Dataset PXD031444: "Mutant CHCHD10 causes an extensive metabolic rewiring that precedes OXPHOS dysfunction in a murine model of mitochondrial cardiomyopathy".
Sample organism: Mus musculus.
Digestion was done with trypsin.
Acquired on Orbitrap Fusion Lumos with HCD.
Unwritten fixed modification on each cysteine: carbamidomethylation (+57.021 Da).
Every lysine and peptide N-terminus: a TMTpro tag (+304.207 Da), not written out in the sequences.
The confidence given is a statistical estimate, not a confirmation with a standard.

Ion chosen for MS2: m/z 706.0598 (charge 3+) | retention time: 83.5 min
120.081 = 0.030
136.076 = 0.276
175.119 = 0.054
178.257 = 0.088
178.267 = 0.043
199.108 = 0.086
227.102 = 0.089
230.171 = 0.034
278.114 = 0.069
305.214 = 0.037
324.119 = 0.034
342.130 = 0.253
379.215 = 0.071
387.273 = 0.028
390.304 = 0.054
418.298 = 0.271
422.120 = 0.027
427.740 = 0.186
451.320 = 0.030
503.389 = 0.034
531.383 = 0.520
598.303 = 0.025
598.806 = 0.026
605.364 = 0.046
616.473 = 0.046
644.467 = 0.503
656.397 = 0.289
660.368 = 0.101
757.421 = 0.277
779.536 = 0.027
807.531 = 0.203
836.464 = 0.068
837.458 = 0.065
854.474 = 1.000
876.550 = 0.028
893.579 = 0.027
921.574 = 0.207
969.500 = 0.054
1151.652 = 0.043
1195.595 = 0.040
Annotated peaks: y1 175.119; y3 387.273; y6 660.368; y7 757.421; y7++ 379.215; y8 854.474; y8++ 427.740; y9 969.500; y11 1195.595; y11++ 598.303; b1 418.298; b2 531.383; b3 644.467; b4 807.531; b5 921.574; y8-H2O 836.464; a1 390.304; a2 503.389; a3 616.473; a4 779.536; a5 893.579; int(PE-CO) 199.108; int(PE) 227.102; int(YN) 278.114; int(PED-H2O) 324.119; int(PED) 342.130; immonium Y 136.076; whole tag 305.214; y11++ iso1 598.806
Leading candidate: LLIYNPEDPPGSEVLR [99%]
Modifications: only the fixed ones; Precursor mass error: +1.8 ppm; Source protein: Serum paraoxonase/lactonase 3 (Pon3, Q62087); Organism: Mus musculus; Precursor neutral mass: 2115.158 Da